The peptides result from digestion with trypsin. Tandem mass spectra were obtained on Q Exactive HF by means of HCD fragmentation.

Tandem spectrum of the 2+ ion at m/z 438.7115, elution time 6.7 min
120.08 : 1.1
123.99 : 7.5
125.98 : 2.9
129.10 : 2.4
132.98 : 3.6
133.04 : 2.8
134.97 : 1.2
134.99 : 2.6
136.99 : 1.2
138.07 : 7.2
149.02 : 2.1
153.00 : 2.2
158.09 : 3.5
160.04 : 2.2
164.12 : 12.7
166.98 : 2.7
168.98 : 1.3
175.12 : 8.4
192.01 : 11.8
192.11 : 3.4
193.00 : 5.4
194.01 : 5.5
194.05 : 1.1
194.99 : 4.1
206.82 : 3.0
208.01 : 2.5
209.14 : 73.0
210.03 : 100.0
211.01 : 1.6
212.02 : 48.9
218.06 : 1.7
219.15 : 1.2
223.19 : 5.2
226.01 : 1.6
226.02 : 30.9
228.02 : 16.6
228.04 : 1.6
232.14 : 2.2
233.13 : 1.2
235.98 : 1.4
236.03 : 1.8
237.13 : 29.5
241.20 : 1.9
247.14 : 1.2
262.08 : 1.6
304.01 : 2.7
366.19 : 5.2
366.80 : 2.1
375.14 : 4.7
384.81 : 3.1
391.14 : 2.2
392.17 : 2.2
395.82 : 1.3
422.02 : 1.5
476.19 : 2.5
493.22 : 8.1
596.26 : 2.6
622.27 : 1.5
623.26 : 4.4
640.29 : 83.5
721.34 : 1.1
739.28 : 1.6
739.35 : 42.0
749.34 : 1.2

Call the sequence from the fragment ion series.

The precursor m/z of 438.7115 at charge 2+ translates to a neutral mass of 875.408 Da.

y series, read from the C-terminus, beginning at water plus a proton (19.018):
y1 175.12: +156.10 = R
y2 232.14: +57.02 = G
y3 392.17: +160.03 = C(+57.02)
y4 493.22: +101.05 = T
y5 640.29: +147.07 = F
y6 739.35: +99.06 = V
Delta mass, final y ion to intact peptide (MH+): 137.07 = H

Peptide matched to the spectrum: HVFTC[Carbamidomethyl]GR, computed mass 875.407 Da.

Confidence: 0.99
Fragment ions: 120.08 -> immonium F; 133.04 -> immonium C(cam); 158.09 -> y1-NH3; 175.12 -> y1; 209.14 -> a2; 218.06 -> C[Carbamidomethyl]G internal; 219.15 -> VF-CO internal; 232.14 -> y2; 237.13 -> b2; 247.14 -> VF internal; 262.08 -> TC[Carbamidomethyl] internal; 366.19 -> b3-H2O; 375.14 -> y3-NH3; 392.17 -> y3; 476.19 -> y4-NH3; 493.22 -> y4; 622.27 -> y5-H2O; 623.26 -> y5-NH3; 640.29 -> y5; 721.34 -> y6-H2O; 739.35 -> y6